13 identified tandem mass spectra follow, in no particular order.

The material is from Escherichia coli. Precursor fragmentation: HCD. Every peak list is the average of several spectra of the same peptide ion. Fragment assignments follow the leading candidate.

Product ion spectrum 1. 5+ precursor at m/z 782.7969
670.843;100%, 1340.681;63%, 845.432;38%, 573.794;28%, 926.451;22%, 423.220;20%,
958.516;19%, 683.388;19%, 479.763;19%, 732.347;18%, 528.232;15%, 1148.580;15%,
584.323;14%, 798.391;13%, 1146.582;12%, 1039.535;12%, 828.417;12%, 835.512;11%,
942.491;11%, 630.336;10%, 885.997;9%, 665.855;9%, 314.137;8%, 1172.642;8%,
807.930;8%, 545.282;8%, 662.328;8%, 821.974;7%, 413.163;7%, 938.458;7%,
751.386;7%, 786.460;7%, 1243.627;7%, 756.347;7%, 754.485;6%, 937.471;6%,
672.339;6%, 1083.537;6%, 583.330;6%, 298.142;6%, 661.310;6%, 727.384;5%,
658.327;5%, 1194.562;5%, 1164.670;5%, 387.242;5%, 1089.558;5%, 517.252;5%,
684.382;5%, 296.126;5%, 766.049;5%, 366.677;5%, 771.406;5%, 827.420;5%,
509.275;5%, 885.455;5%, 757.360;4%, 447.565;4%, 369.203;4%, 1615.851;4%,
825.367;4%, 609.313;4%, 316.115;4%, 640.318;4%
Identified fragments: 314.137: b3-H2O | 366.677: b7 2+ | 369.203: y3 | 423.220: b8 2+ | 447.565: y12 3+ | 479.763: b9 2+ | 528.232: int PDTVD | 545.282: b10 2+ | 573.794: b11 2+ | 630.336: b12 2+ | 658.327: int PGFIQD | 661.310: b6 | 662.328: y12-NH3 2+ | 665.855: b13 2+ | 670.843: y12 2+ | 727.384: y13 2+ | 732.347: b7 | 751.386: b15 2+ | 766.049: y21 3+ | 771.406: y36 5+ | 798.391: y7 | 807.930: b16 2+ | 827.420: b8-H2O | 828.417: y15 2+ | 845.432: b8 | 926.451: y8 | 958.516: b9 | 1039.535: y9 | 1089.558: b10 | 1146.582: b11 | 1148.580: y21 2+ | 1243.627: y11 | 1340.681: y12
Potential peptides:
- GHHTDIAIIMGLAGNLPDTVDIDSIPGFIQDVNTHGR (confidence 99%)
Formula: C170H269N49O55S; Stretches of unproven order: H2-I6, G14-N15, P17-I22, D23-S24, G27-F28, D31-T34, H35-R37

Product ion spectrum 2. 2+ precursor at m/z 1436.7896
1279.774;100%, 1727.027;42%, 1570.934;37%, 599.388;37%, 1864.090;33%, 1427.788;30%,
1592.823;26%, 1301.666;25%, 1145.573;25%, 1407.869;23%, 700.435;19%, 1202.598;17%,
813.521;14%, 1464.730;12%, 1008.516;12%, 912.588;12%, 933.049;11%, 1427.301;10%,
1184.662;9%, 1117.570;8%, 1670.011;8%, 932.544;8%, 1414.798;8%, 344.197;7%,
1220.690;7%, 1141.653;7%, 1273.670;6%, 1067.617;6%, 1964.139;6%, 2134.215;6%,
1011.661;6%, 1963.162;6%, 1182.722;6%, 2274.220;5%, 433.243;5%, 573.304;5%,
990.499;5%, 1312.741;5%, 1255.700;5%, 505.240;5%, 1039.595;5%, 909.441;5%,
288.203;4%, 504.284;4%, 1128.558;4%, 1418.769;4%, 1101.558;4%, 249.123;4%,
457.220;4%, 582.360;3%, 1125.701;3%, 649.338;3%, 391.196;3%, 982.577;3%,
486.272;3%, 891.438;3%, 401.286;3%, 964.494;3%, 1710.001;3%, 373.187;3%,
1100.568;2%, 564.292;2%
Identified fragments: 249.123: b2 | 288.203: y2 | 344.197: b3-H2O | 401.286: y3 | 433.243: b4 | 457.220: int HGVY | 486.272: b5-H2O | 504.284: b5 | 573.304: b6-H2O | 582.360: y5-NH3 | 599.388: y5 | 700.435: y6 | 813.521: y7 | 912.588: y8 | 932.544: y17 2+ | 933.049: y17 2+ iso1 | 1011.661: y9 | 1039.595: y19 2+ | 1125.701: y10 | 1128.558: b11-H2O | 1141.653: y21 2+ | 1182.722: y11 | 1220.690: y23 2+ | 1279.774: y12 | 1312.741: y25 2+ | 1407.869: y13 | 1427.788: precursor-H2O 2+ | 1570.934: y14 | 1670.011: y15 | 1710.001: y16-NH3 | 1727.027: y16 | 1864.090: y17 | 1963.162: y18 | 1964.139: y18 iso1 | 2274.220: b22
Potential peptides:
- FTIAASFGN(+0.98)VHGVYKPGNVVLTPTILR (confidence 99%)
Formula: C134H210N34O36; Protein match: Fructose-bisphosphate aldolase class 2 (fbaA, P0AB71); Protein positions: 217-243; Stretches of unproven order: F1-T2, I3-A4, F7-G8, P23-T24, L26-R27

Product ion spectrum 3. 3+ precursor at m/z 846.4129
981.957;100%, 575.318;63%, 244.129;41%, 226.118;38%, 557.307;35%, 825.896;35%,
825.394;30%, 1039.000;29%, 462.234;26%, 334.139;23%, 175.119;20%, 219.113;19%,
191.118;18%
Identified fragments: 175.119: y1 | 191.118: a2 | 219.113: b2 | 244.129: int DK | 334.139: b3 | 462.234: b4 | 557.307: b5-H2O | 575.318: b5 | 825.394: y12 2+ | 825.896: y12 2+ iso1 | 981.957: y15 2+
Potential peptides:
- FADKLPSEPRENIVYQC(+57.02)WER (confidence 90%)
Formula: C113H169N31O34S; Protein match: Homoserine kinase (thrB, P00547); Protein positions: 52-71; Stretches of unproven order: F1-A2, P6-E8, P9-E19

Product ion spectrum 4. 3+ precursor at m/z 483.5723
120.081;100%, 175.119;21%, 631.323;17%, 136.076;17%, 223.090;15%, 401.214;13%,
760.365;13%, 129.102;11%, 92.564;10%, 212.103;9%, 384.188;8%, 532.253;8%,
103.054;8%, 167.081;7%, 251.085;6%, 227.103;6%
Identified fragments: 120.081: imm(F) | 175.119: y1 | 212.103: int PN | 223.090: a2 | 227.103: int PE | 251.085: b2 | 384.188: y3-NH3 | 401.214: y3 | 532.253: y4 | 631.323: y5 | 760.365: y6
Potential peptides:
- FCVPNKEVMPER (confidence 99%)
Formula: C63H101N17O18S2; Protein match: S-ribosylhomocysteine lyase (luxS, P45578); Protein positions: 40-51; Stretches of unproven order: F1-C2, V3-K6, P10-E11

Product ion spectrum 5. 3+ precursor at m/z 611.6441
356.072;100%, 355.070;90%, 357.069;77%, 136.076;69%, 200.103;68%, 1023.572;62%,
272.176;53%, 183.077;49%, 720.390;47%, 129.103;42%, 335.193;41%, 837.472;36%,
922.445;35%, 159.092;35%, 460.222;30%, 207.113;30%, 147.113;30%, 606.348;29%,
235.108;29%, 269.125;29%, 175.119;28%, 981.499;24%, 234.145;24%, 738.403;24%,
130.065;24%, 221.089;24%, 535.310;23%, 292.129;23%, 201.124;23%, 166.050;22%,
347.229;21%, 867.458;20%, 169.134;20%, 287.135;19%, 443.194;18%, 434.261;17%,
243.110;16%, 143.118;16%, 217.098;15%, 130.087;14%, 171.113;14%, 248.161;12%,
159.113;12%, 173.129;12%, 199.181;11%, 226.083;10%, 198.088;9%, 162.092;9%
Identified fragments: 129.103: y1-H2O | 130.087: y1-NH3 | 136.076: imm(Y) | 147.113: y1 | 207.113: a2 | 217.098: b2-H2O | 235.108: b2 | 248.161: y2 | 269.125: int NAT-H2O | 287.135: int NAT | 292.129: int GYA | 335.193: y3 | 434.261: y4 | 535.310: y5 | 606.348: y6 | 720.390: y7 | 867.458: y8 | 981.499: y9
Potential peptides:
- FSVGYAVQNFNATVSTK (confidence 99%)
Formula: C83H125N21O26; Protein match: LPS-assembly protein LptD (lptD, P31554); Protein positions: 359-375; Stretches of unproven order: F1-S2, V3-Q8

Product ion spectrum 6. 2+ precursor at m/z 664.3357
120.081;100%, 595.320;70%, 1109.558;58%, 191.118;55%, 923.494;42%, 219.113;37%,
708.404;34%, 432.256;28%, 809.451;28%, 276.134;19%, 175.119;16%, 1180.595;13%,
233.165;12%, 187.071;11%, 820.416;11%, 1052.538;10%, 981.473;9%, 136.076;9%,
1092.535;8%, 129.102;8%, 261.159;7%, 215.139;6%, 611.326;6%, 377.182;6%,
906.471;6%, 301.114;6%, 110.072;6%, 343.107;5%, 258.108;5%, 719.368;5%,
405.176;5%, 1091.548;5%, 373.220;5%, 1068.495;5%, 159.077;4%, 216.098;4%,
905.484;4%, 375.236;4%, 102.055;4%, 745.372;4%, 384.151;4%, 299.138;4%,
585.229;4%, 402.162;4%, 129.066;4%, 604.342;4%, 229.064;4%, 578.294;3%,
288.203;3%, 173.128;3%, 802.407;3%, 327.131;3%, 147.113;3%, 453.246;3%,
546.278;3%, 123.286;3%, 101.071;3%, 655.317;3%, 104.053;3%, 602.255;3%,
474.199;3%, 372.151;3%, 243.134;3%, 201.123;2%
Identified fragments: 101.071: int AG-CO | 102.055: imm(E) | 120.081: imm(F) | 129.066: int AG | 136.076: imm(Y) | 159.077: int GE-CO | 173.128: int SI-CO | 175.119: y1 | 187.071: int GE | 191.118: a2 | 201.123: int SI | 215.139: int TI | 216.098: int NT | 219.113: b2 | 258.108: int AGE | 276.134: b3 | 288.203: y2 | 301.114: int GEN | 372.151: int AGEN | 375.236: y3 | 377.182: a4 | 402.162: int GENT | 405.176: b4 | 432.256: y4 | 453.246: y8-H2O 2+ | 546.278: y10-H2O 2+ | 578.294: y5-NH3 | 595.320: y5 | 602.255: b6-H2O | 708.404: y6 | 809.451: y7 | 905.484: y8-H2O | 906.471: y8-NH3 | 923.494: y8 | 1052.538: y9 | 1091.548: y10-H2O | 1092.535: y10-NH3 | 1109.558: y10 | 1180.595: y11
Potential peptides:
- FAGENTIYGSIR (confidence 99%)
Formula: C59H90N16O19; Protein match: Sulfite reductase [NADPH] hemoprotein beta-component (cysI, P17846); Protein positions: 102-113; Stretches of unproven order: none

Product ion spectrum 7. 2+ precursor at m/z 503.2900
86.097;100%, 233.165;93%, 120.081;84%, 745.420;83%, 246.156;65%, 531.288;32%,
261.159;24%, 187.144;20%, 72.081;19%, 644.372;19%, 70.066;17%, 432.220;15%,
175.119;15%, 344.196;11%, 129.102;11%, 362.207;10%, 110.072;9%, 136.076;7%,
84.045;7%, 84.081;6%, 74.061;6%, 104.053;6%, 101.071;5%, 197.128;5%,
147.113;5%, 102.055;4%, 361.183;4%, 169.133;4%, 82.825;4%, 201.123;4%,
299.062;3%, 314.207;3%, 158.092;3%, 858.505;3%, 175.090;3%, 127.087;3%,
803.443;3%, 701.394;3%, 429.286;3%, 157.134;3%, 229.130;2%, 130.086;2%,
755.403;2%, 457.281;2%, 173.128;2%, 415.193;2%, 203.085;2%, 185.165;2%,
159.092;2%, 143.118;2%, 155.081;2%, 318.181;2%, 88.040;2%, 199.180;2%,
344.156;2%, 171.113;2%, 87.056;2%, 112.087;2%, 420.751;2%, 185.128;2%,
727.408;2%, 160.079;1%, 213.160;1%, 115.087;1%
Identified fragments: 72.081: imm(V) | 74.061: imm(T) | 86.097: imm(L/I) | 88.040: imm(D) | 112.087: imm(R-NH3) | 120.081: imm(F) | 143.118: int VA-CO | 158.092: y1-NH3 | 171.113: int VA | 175.119: y1 | 185.165: int LV-CO | 213.160: int LV | 229.130: y2-NH3 | 233.165: a2 | 246.156: y2 | 261.159: b2 | 314.207: int TLV | 344.156: y3-NH3 | 344.196: b3-H2O | 361.183: y3 | 362.207: b3 | 415.193: y4-NH3 | 420.751: y8-H2O 2+ | 432.220: y4 | 457.281: b4-H2O | 531.288: y5 | 644.372: y6 | 727.408: y7-H2O | 745.420: y7 | 858.505: y8
Potential peptides:
- FITLVADAR (confidence 99%)
Formula: C46H76N12O13; Protein match: Protease 4 (sppA, P08395); Protein positions: 488-496; Stretches of unproven order: none

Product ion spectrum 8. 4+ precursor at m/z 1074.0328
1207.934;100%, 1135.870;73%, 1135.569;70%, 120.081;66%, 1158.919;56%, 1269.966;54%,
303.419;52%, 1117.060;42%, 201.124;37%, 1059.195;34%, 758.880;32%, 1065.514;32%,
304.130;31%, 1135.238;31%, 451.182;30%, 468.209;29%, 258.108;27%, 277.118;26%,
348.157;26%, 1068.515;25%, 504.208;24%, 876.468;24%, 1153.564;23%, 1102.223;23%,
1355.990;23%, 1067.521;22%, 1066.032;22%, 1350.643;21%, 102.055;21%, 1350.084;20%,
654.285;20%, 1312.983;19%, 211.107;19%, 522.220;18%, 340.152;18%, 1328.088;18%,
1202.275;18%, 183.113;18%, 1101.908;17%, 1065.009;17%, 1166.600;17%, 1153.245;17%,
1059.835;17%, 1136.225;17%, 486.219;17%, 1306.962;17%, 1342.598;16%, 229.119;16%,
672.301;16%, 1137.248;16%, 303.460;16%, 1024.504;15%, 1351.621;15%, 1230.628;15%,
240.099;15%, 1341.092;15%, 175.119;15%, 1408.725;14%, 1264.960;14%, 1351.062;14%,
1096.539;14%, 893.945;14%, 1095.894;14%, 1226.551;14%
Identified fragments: 102.055: a1 | 120.081: imm(F) | 175.119: y1 | 201.124: a2 | 211.107: b2-H2O | 229.119: b2 | 340.152: b3-H2O | 468.209: b4-H2O | 486.219: b4 | 654.285: b5-H2O | 672.301: b5 | 1067.521: y18 2+ | 1117.060: y19 2+ | 1135.238: y29 3+ | 1135.569: y29 3+ iso1 | 1158.919: y30 3+ | 1166.600: y20 2+ | 1207.934: y31 3+ | 1230.628: y21 2+ | 1269.966: y32 3+
Potential peptides:
- EVEQWFATQTEELNKQVVSSSEQLQSC(+57.02)QAEIIELRR (confidence 90%)
Formula: C183H294N52O65S; Stretches of unproven order: E1-V2, E3-Q4, T8-K15, S19-R35

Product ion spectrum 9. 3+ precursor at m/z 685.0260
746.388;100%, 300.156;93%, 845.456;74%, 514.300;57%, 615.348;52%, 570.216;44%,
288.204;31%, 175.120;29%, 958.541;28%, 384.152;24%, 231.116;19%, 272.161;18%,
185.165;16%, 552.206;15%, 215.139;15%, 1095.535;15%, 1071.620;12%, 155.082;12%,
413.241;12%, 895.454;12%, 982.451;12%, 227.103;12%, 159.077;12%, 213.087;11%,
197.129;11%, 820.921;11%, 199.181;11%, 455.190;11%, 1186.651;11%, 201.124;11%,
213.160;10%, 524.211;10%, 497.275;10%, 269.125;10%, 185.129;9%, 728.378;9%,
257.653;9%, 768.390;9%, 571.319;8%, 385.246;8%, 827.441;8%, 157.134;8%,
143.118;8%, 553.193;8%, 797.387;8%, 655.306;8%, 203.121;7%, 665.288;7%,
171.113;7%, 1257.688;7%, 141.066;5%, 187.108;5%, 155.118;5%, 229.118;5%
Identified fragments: 155.082: int PG | 159.077: a2 | 175.120: y1 | 185.165: int LV-CO | 201.124: int DL-CO | 203.121: int VM-CO | 213.160: int LV | 227.103: int PE | 229.118: int DL | 231.116: int VM | 257.653: y4 2+ | 269.125: int PGN | 272.161: a3 | 288.204: y2 | 300.156: b3 | 384.152: int PGND | 385.246: a4 | 413.241: b4 | 455.190: int PGNDA | 497.275: y4-NH3 | 514.300: y4 | 570.216: int PGNDAD | 615.348: y5 | 728.378: y6-H2O | 746.388: y6 | 820.921: y15 2+ | 827.441: y7-H2O | 845.456: y7 | 958.541: y8 | 982.451: b10 | 1071.620: y9 | 1095.535: b11 | 1186.651: y10 | 1257.688: y11
Potential peptides:
- GEILPGNDADLLVMTPELR (confidence 99%)
Formula: C89H149N23O30S; Protein match: Isoaspartyl dipeptidase (iadA, P39377); Protein positions: 346-364; Stretches of unproven order: G1-I3, P5-D8, P16-E17

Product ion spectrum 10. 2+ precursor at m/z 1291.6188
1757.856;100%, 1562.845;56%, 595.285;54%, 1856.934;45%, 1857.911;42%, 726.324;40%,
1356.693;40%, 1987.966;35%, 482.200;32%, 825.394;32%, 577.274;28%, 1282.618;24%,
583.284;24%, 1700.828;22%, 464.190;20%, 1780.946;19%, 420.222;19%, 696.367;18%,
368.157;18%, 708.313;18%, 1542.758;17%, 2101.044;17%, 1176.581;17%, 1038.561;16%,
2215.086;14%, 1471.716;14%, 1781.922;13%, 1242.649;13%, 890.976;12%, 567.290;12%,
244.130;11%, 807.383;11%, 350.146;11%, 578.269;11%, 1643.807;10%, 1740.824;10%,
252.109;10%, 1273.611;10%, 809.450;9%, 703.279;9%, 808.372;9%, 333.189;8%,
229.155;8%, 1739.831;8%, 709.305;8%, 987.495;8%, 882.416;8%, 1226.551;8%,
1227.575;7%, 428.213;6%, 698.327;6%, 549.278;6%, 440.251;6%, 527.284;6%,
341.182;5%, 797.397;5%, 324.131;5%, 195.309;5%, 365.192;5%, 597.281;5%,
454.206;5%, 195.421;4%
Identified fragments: 252.109: int HN | 333.189: y3 | 350.146: b3-H2O | 365.192: int HNL | 368.157: b3 | 420.222: y4 | 454.206: a4 | 464.190: b4-H2O | 482.200: b4 | 567.290: a5 | 577.274: b5-H2O | 578.269: b5-H2O iso1 | 583.284: y5 | 595.285: b5 | 696.367: y6 | 698.327: a6 | 708.313: b6-H2O | 709.305: b6-NH3 | 726.324: b6 | 797.397: a7 | 807.383: b7-H2O | 808.372: b7-NH3 | 809.450: y7 | 825.394: b7 | 882.416: b8 | 1038.561: y10 | 1176.581: y23 2+ | 1226.551: b12 | 1242.649: y12 | 1282.618: precursor-H2O 2+ | 1356.693: y13 | 1471.716: y14 | 1542.758: y15 | 1643.807: y16 | 1700.828: y17 | 1739.831: y18-H2O | 1740.824: y18-NH3 | 1757.856: y18 | 1856.934: y19 | 1857.911: y19 iso1 | 1987.966: y20 | 2101.044: y21 | 2215.086: y22
Potential peptides:
- ETHNLMVGGTADNGFGTALLYSGTR (confidence 99%)
Formula: C110H172N32O38S; Protein match: Fe(3+) dicitrate transport protein FecA (fecA, P13036); Protein positions: 277-301; Stretches of unproven order: E1-T2, G14-F15, G16-A18, G23-R25

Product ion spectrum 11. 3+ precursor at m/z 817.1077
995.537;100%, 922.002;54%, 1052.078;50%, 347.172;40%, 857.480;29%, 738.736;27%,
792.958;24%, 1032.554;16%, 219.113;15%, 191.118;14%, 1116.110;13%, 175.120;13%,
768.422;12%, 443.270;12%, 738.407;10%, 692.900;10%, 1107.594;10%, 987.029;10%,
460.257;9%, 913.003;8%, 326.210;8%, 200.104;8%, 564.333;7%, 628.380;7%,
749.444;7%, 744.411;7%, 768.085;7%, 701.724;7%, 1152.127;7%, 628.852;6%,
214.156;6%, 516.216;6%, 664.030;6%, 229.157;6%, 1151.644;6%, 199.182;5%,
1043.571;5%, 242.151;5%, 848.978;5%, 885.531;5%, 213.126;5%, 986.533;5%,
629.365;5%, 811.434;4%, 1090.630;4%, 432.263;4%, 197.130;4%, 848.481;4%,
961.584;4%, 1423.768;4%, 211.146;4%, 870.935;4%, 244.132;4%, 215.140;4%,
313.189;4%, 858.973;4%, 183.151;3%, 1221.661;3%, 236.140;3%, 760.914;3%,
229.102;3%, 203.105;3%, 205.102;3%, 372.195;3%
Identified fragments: 175.120: y1 | 191.118: a2 | 200.104: int AQ | 214.156: int QL-CO | 219.113: b2 | 242.151: int QL | 313.189: int AQL | 347.172: b3 | 432.263: a4 | 443.270: y8 2+ | 460.257: b4 | 564.333: y10 2+ | 628.380: y6 | 628.852: y11 2+ | 692.900: y12 2+ | 701.724: y18 3+ | 744.411: y19 3+ | 749.444: y13 2+ | 768.085: y20 3+ | 768.422: y20 3+ iso1 | 792.958: y14 2+ | 811.434: precursor-NH3 3+ | 848.481: y15-H2O 2+ | 848.978: y15-H2O 2+ iso1 | 857.480: y15 2+ | 885.531: y8 | 913.003: y16-H2O 2+ | 922.002: y16 2+ | 986.533: y17-H2O 2+ | 987.029: y17-NH3 2+ | 995.537: y17 2+ | 1043.571: y18-NH3 2+ | 1052.078: y18 2+ | 1107.594: y19-NH3 2+ | 1116.110: y19 2+
Potential peptides:
- FAQLFEESLKEIETRPGSIVR (confidence 99%)
Formula: C110H177N29O34; Protein match: Small ribosomal subunit protein bS1 (rpsA, P0AG67); Protein positions: 5-25; Stretches of unproven order: I12-E13, T14-R15, P16-V20

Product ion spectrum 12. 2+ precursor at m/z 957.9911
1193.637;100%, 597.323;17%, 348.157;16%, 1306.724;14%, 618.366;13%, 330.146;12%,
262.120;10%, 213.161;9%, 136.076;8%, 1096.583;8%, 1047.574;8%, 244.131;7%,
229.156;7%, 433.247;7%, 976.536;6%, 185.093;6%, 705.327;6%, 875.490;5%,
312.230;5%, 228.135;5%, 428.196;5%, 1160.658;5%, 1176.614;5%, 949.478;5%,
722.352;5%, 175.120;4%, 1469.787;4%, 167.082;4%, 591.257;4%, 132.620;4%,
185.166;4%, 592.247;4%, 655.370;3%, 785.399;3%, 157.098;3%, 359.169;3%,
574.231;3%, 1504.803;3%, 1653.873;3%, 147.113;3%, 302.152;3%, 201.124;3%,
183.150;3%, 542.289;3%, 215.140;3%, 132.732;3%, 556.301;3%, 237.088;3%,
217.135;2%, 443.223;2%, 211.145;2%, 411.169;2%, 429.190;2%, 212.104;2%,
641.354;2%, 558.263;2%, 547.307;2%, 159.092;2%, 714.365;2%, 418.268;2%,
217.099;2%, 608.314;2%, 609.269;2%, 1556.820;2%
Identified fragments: 136.076: imm(Y) | 157.098: int PS-CO | 167.082: int PS-H2O | 175.120: y1 | 183.150: int LP-CO | 185.093: int PS | 211.145: int LP | 212.104: int NP | 215.140: int TL | 262.120: b2 | 330.146: int PSY-H2O | 348.157: int PSY | 428.196: b4-H2O | 591.257: b5-H2O | 592.247: b5-NH3 | 597.323: y10 2+ | 609.269: b5 | 705.327: b6-NH3 | 714.365: y5 | 722.352: b6 | 785.399: y6 | 949.478: precursor-NH3 2+ | 1096.583: y9 | 1176.614: y10-NH3 | 1193.637: y10 | 1306.724: y11 | 1469.787: y12 | 1556.820: y13 | 1653.873: y14
Potential peptides:
- FNPSYLPPTLAQYFTR (confidence 99%)
Formula: C92H131N21O24; Protein match: Endoglucanase (bcsZ, P37651); Protein positions: 178-193; Stretches of unproven order: F1-N2, P8-L10, Q12-T15

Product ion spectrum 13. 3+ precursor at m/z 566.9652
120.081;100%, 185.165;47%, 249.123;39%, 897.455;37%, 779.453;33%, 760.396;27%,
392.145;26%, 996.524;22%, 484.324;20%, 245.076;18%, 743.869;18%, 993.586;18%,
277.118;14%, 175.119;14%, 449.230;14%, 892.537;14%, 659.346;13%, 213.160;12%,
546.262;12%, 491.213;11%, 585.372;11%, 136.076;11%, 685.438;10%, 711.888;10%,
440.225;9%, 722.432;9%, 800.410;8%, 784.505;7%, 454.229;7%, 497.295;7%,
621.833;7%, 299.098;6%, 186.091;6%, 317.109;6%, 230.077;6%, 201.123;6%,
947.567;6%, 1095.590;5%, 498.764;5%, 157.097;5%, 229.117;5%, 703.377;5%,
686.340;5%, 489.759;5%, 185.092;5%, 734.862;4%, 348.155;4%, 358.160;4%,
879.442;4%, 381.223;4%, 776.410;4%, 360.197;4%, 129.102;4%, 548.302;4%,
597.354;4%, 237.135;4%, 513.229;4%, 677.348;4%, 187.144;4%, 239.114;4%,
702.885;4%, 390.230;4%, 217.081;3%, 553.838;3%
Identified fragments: 120.081: imm(F) | 175.119: y1 | 201.123: int SL | 217.081: int ED-CO | 230.077: int DN | 239.114: int HT | 245.076: int ED | 249.123: a2 | 277.118: b2 | 299.098: int DNS-H2O | 317.109: int DNS | 381.223: y7-H2O 2+ | 390.230: y7 2+ | 392.145: b3 | 484.324: y4 | 497.295: y9 2+ | 553.838: y10 2+ | 585.372: y5 | 597.354: y11 2+ | 702.885: y13-H2O 2+ | 703.377: y13-NH3 2+ | 711.888: y13 2+ | 722.432: y6 | 776.410: y14 2+ | 779.453: y7 | 892.537: y8 | 993.586: y9
Potential peptides:
- FEDNSLTIGHTPLVR (confidence 99%)
Formula: C75H119N21O24; Protein match: Cysteine synthase A (cysK, P0ABK5); Protein positions: 5-19; Stretches of unproven order: P12-V14
Probably mixed in: VLDEFVVHTLGENAR, charge 3, m/z 566.97; its peaks: 213.160: b2 | 360.197: y3 | 546.262: y5 | 659.346: y6 | 760.396: y7 | 897.455: y8 | 996.524: y9 | 1095.590: y10